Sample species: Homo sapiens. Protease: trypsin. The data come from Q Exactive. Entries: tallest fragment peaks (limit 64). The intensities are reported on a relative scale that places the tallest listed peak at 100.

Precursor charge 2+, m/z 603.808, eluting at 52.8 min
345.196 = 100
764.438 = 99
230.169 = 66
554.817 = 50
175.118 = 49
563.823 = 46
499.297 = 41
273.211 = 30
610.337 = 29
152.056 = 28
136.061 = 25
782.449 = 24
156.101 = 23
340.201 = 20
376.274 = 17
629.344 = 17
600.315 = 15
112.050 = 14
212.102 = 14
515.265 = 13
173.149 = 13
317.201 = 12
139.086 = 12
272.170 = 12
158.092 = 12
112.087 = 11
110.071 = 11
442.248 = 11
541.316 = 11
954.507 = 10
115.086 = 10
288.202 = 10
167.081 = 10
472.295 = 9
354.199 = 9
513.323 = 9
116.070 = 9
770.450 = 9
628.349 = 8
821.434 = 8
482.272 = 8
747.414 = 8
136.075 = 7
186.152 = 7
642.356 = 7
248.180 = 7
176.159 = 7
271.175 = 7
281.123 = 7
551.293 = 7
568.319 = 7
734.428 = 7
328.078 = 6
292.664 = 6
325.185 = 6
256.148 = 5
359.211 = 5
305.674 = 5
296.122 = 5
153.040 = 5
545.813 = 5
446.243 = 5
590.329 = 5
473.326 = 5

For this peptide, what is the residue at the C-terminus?
Arginine, i.e. R.

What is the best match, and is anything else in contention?
(tmt)-DPVS(ph)PNLR
Confidence: near certain

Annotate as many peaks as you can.
112.087 -> Imm-R-NH3, 158.092 -> y1-NH3, 175.118 -> y1, 212.102 -> internal-PN, 230.169 -> cleaved tag, 271.175 -> y2-NH3, 288.202 -> y2, 317.201 -> a1, 325.185 -> internal-PNL, 345.196 -> b1, 442.248 -> b2, 482.272 -> y4-NH3, 499.297 -> y4, 513.323 -> a3, 541.316 -> b3, 554.817 -> precursor-H3PO4 2+, 568.319 -> y5-H3PO4, 610.337 -> b4-H3PO4, 764.438 -> y7-H3PO4, 821.434 -> b6-H3PO4

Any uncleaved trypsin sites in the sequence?
None.

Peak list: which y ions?
y1, y2 and y4.

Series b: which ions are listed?
b1, b2 and b3.